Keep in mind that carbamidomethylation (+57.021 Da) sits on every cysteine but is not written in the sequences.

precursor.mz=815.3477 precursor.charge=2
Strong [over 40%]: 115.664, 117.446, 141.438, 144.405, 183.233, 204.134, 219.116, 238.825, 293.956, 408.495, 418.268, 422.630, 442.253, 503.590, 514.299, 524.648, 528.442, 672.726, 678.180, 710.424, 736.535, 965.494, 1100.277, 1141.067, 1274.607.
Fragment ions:
y2+	204.134
y4+	418.268
y9+	965.494
Call: CTCNEGFEVDLTGK
Chance of being right: 0.60

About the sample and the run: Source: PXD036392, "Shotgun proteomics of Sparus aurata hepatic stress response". Sample source (organism): Sparus aurata. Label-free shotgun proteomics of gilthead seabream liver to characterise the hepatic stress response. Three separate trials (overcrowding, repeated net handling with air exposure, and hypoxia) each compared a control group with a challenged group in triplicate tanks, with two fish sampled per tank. Recorded for this sample: material: liver; trial: net handling; time: 45 days. The proteins were cleaved with trypsin. Acquired on Q Exactive.